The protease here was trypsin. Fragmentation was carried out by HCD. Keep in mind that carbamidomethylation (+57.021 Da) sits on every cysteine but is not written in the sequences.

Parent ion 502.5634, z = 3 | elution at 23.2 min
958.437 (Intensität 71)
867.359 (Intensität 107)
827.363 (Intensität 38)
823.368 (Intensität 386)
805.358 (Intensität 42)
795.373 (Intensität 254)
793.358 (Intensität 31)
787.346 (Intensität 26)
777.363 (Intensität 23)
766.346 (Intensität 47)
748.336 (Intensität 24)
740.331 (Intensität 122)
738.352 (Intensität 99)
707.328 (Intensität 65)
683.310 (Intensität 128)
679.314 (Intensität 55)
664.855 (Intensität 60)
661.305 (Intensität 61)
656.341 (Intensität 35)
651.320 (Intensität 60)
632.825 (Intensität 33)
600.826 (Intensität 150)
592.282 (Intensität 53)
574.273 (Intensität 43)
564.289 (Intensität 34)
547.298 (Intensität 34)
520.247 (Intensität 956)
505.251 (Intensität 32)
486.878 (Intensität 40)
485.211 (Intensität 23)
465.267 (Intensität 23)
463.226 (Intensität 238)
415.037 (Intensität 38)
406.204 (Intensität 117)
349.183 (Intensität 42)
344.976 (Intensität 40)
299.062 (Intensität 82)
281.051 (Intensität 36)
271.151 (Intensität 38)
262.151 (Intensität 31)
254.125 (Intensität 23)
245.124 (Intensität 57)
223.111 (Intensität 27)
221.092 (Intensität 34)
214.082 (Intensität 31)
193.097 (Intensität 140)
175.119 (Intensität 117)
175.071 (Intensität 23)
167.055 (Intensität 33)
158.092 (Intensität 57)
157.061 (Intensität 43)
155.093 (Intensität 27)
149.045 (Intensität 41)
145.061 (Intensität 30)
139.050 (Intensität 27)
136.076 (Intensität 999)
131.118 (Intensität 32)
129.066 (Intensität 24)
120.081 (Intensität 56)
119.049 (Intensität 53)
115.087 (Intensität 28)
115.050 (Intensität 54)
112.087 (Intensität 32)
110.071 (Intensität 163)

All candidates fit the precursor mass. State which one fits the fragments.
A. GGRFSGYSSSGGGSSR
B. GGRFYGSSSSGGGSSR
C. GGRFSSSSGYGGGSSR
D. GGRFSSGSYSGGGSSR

C fits best.

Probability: 99%
Ions assigned: 112.087 = immonium R-NH3 | 115.050 = b2 | 120.081 = immonium F | 136.076 = immonium Y | 145.061 = int(SG) | 157.061 = int(SS-H2O) | 158.092 = y1-NH3 | 175.071 = int(SS) | 175.119 = y1 | 193.097 = int(GY-CO) | 221.092 = int(GY) | 223.111 = y5-H2O++ | 245.124 = y2-NH3 | 254.125 = b3-NH3 | 262.151 = y2 | 271.151 = b3 | 349.183 = y3 | 406.204 = y4 | 463.226 = y5 | 485.211 = b10-NH3++ | 505.251 = b5 | 520.247 = y6 | 564.289 = a6 | 574.273 = b6-H2O | 592.282 = b6 | 651.320 = a7 | 661.305 = b7-H2O | 679.314 = b7 | 683.310 = y7 | 738.352 = a8 | 740.331 = y8 | 748.336 = b8-H2O | 766.346 = b8 | 795.373 = a9 | 805.358 = b9-H2O | 823.368 = b9 | 827.363 = y9